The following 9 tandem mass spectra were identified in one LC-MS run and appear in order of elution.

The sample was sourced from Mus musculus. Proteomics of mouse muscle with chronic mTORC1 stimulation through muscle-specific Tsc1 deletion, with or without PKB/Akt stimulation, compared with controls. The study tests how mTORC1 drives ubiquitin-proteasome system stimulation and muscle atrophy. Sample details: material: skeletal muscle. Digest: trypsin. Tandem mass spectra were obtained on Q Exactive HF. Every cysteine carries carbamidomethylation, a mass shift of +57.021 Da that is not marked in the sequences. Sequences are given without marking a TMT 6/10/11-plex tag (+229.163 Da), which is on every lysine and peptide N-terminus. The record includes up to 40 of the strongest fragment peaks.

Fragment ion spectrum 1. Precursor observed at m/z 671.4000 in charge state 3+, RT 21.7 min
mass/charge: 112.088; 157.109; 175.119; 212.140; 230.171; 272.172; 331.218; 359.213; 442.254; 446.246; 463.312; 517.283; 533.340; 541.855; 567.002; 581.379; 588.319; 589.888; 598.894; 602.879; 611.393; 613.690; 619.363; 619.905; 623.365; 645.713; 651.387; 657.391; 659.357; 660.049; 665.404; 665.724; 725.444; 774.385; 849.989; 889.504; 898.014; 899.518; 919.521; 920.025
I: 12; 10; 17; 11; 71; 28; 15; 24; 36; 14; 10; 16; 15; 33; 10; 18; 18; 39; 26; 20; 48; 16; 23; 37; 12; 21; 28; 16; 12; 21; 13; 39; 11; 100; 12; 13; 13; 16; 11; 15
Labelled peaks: 112.09 -> immonium R-17 | 157.11 -> y1-18 | 175.12 -> y1 | 230.17 -> whole tag | 272.17 -> y2 | 331.22 -> a1 | 359.21 -> b1 | 446.25 -> b2 | 517.28 -> b3 | 588.32 -> b4 | 611.39 -> y8-17^2 | 619.91 -> y8^2 | 659.36 -> b5 | 665.72 -> parent-17^3 | 725.44 -> y6 | 774.39 -> b6
Top candidate: ESAAADKRPTVRPR (prob. 0.99)
Intensity explained: 51% | Measured neutral mass: 2011.178 Da | Order taken from the database: K7-R8, P9-R12

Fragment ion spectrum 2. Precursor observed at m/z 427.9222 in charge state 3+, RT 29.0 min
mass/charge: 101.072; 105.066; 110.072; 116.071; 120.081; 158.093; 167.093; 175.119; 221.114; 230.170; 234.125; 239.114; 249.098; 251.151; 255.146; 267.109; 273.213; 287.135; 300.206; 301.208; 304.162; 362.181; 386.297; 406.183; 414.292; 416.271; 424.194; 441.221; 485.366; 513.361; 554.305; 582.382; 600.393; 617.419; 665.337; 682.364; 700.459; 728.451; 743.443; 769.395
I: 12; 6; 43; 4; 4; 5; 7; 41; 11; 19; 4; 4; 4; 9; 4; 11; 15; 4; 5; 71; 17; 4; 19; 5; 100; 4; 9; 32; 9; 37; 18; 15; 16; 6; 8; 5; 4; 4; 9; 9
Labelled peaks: 101.07 -> immonium Q | 110.07 -> immonium H | 158.09 -> y1-17 | 175.12 -> y1 | 221.11 -> y3^2 | 230.17 -> whole tag | 239.11 -> int. HE-28 | 249.10 -> int. HE-18 | 251.15 -> int. LH | 267.11 -> int. HE | 273.21 -> a1 | 287.14 -> y2-17 | 301.21 -> b1 | 304.16 -> y2 | 386.30 -> a2 | 414.29 -> b2 | 424.19 -> y3-17 | 441.22 -> y3 | 485.37 -> a3 | 513.36 -> b3 | 554.31 -> y4 | 582.38 -> b4-18 | 600.39 -> b4 | 665.34 -> y5-17 | 682.36 -> y5 | 700.46 -> a5 | 728.45 -> b5 | 769.40 -> y6
Top candidate: ALVSQLHER (prob. 0.99)
Intensity explained: 90% | Measured neutral mass: 1280.745 Da | Order taken from the database: none

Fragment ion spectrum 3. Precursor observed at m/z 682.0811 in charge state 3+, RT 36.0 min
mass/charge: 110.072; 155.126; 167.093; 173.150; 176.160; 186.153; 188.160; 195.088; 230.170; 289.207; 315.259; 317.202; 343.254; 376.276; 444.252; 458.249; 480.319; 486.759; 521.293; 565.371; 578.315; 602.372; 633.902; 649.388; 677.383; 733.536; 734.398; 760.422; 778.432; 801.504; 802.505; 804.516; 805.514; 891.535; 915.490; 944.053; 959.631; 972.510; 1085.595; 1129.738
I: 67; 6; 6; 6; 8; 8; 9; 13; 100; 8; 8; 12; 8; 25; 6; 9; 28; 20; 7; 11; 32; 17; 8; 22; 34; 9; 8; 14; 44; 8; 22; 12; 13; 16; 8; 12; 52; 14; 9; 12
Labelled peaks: 110.07 -> immonium H | 167.09 -> int. HG-28 | 195.09 -> int. HG | 230.17 -> whole tag | 289.21 -> a1 | 317.20 -> b1 | 376.28 -> y1 | 458.25 -> b7^2 | 480.32 -> y4^2 | 486.76 -> b8^2 | 521.29 -> b3 | 565.37 -> y6^2 | 578.32 -> b4 | 633.90 -> y7^2 | 649.39 -> a5 | 677.38 -> b5 | 733.54 -> y2 | 760.42 -> b6-18 | 778.43 -> b6 | 915.49 -> b7 | 959.63 -> y4 | 972.51 -> b8 | 1085.60 -> b9 | 1129.74 -> y6
Top candidate: SFGGVTHGLPEKK (prob. 0.99)
Intensity explained: 77% | Measured neutral mass: 2043.221 Da | Order taken from the database: F2-G3, P10-E11

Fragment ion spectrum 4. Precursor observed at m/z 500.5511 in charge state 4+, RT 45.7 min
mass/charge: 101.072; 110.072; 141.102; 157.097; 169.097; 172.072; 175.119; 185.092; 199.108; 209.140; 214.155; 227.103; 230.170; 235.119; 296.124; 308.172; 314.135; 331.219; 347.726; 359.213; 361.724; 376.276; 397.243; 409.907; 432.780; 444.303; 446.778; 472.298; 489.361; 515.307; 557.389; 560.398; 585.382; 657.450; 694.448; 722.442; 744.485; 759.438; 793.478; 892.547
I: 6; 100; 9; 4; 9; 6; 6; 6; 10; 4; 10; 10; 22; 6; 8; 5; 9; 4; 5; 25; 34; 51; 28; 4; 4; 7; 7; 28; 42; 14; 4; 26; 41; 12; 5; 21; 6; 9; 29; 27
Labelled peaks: 110.07 -> immonium H | 141.10 -> int. PA-28 | 157.10 -> int. SP-28 | 169.10 -> int. PA | 185.09 -> int. SP | 199.11 -> int. PE-28 | 227.10 -> int. PE | 230.17 -> whole tag | 235.12 -> int. HP | 296.12 -> int. PES-18 | 308.17 -> int. HAV | 314.14 -> int. PES | 331.22 -> a1 | 359.21 -> b1 | 361.72 -> b4^2 | 376.28 -> y1 | 397.24 -> b5^2 | 444.30 -> a2 | 446.78 -> b6^2 | 472.30 -> b2 | 489.36 -> y2 | 515.31 -> b7^2 | 557.39 -> a3 | 560.40 -> y3 | 585.38 -> b3 | 657.45 -> y4 | 694.45 -> a4 | 722.44 -> b4 | 744.49 -> y5 | 793.48 -> b5 | 892.55 -> b6
Top candidate: ELLHAVHPESPALK (prob. 0.99)
Intensity explained: 92% | Measured neutral mass: 1998.175 Da | Order taken from the database: P8-E9

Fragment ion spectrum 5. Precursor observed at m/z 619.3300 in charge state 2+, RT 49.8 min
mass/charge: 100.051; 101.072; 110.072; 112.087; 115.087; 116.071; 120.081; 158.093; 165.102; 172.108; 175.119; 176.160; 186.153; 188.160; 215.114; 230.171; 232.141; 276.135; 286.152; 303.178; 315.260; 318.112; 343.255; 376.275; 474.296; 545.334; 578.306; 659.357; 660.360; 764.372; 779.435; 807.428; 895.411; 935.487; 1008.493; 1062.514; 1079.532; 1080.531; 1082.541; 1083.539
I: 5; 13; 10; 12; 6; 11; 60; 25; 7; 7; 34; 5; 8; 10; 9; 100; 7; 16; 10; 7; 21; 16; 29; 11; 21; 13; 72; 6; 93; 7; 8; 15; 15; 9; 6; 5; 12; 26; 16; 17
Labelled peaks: 101.07 -> immonium Q | 112.09 -> immonium R-17 | 120.08 -> immonium F | 158.09 -> y1-17 | 175.12 -> y1 | 215.11 -> y2-17 | 230.17 -> whole tag | 232.14 -> y2 | 276.14 -> int. FQ | 286.15 -> y3-17 | 303.18 -> y3 | 315.26 -> a1 | 318.11 -> int. MAD | 343.26 -> b1 | 474.30 -> b2 | 545.33 -> b3 | 578.31 -> y5 | 660.36 -> b4 | 764.37 -> y7 | 779.44 -> a5 | 807.43 -> b5 | 895.41 -> y8 | 935.49 -> b6
Top candidate: LMADFQAGR (prob. 0.90)
Intensity explained: 79% | Measured neutral mass: 1236.645 Da | Order taken from the database: none

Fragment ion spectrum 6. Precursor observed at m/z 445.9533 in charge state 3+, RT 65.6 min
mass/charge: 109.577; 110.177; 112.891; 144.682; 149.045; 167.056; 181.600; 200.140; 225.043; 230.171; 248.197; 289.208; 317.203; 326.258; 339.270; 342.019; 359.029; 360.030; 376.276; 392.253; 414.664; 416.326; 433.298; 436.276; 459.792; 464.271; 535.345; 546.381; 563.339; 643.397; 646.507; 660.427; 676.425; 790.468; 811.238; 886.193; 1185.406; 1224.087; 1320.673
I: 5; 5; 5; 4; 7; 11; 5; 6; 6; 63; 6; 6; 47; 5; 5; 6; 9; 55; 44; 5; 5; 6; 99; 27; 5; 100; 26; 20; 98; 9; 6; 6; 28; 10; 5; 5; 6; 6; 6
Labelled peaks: 230.17 -> whole tag | 289.21 -> a1 | 317.20 -> b1 | 376.28 -> y1 | 433.30 -> y2 | 436.28 -> a2 | 464.27 -> b2 | 535.35 -> a3 | 546.38 -> y3 | 563.34 -> b3 | 643.40 -> y4-17 | 660.43 -> y4 | 676.43 -> b4 | 790.47 -> b5
Top candidate: SFVLNLGK (prob. 0.99)
Intensity explained: 75% | Measured neutral mass: 1334.838 Da | Order taken from the database: none

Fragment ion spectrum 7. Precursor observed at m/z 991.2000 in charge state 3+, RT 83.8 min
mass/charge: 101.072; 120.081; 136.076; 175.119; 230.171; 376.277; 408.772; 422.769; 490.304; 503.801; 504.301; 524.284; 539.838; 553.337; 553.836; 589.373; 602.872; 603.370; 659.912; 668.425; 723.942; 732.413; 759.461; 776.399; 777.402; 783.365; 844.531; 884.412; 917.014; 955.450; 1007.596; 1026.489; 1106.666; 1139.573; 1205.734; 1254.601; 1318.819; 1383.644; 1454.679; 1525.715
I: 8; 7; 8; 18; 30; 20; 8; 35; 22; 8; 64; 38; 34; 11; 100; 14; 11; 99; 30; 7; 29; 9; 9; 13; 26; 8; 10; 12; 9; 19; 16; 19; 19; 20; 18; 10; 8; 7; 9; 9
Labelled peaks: 101.07 -> immonium Q | 136.08 -> immonium Y | 175.12 -> y1 | 230.17 -> whole tag | 422.77 -> b3^2 | 504.30 -> b4^2 | 524.28 -> y4 | 553.84 -> b5^2 | 603.37 -> b6^2 | 659.91 -> b7^2 | 723.94 -> b8^2 | 759.46 -> b9^2 | 783.37 -> y7 | 844.53 -> b3 | 884.41 -> y8 | 917.01 -> b12^2 | 955.45 -> y9 | 1007.60 -> b4 | 1026.49 -> y10 | 1106.67 -> b5 | 1139.57 -> y11 | 1205.73 -> b6 | 1254.60 -> y12 | 1318.82 -> b7 | 1383.64 -> y13 | 1454.68 -> y14 | 1525.72 -> y15
Top candidate: KQEYVVIQAAEDLAATSGDSVYR (prob. 0.99)
Intensity explained: 78% | Measured neutral mass: 2970.578 Da | Order taken from the database: K1-E3, S17-D19, S20-Y22

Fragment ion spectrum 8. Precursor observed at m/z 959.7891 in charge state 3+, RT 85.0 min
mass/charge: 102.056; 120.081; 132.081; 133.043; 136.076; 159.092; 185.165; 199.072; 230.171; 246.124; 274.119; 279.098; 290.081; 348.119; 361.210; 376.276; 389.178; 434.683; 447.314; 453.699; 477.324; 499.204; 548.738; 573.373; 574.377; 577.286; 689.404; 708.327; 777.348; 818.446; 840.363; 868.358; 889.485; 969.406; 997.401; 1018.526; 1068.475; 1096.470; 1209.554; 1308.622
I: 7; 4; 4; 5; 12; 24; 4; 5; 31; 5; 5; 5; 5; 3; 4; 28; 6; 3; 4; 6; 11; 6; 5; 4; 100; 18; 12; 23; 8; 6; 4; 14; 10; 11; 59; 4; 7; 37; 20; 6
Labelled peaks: 102.06 -> immonium E | 133.04 -> immonium C(cam) | 136.08 -> immonium Y | 159.09 -> immonium W | 230.17 -> whole tag | 246.12 -> int. SW-28 | 274.12 -> int. SW | 279.10 -> int. YD | 290.08 -> int. CE | 361.21 -> b1 | 376.28 -> y1 | 477.32 -> y2 | 574.38 -> y3 | 577.29 -> b3 | 689.40 -> y4 | 708.33 -> b4 | 818.45 -> y5 | 840.36 -> a5 | 868.36 -> b5 | 889.49 -> y6 | 969.41 -> a6 | 997.40 -> b6 | 1018.53 -> y7 | 1068.48 -> a7 | 1096.47 -> b7 | 1209.55 -> b8 | 1308.62 -> b9
Top candidate: MSEMCEVLVYDSWEAEDPTK (prob. 0.99)
Intensity explained: 88% | Measured neutral mass: 2876.345 Da | Order taken from the database: S2-E3, Y10-W13

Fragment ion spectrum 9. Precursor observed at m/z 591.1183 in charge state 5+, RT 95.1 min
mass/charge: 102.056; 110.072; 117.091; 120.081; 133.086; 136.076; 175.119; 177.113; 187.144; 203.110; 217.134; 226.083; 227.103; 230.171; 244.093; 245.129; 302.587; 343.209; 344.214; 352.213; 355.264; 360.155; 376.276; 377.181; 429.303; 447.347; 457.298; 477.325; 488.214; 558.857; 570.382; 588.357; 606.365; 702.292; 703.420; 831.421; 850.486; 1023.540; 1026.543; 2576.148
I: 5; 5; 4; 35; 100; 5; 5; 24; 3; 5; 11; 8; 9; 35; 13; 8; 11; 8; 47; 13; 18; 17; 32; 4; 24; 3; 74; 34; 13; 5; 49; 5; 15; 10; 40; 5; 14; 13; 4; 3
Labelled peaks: 102.06 -> immonium E | 120.08 -> immonium F | 217.13 -> int. PF-28 | 227.10 -> int. PE | 230.17 -> whole tag | 244.09 -> int. DQ | 245.13 -> int. PF | 343.21 -> y4-18^2 | 344.21 -> b1 | 352.21 -> y4^2 | 360.16 -> int. PFD | 376.28 -> y1 | 429.30 -> a2 | 457.30 -> b2 | 477.33 -> y2 | 488.21 -> int. PFDQ | 570.38 -> b3 | 588.36 -> y3-18 | 606.37 -> y3 | 703.42 -> y4 | 850.49 -> y5
Top candidate: NIIPFDQMTIDDLNEIFPETK (prob. 0.90)
Intensity explained: 68% | Measured neutral mass: 2950.555 Da | Order taken from the database: P4-I16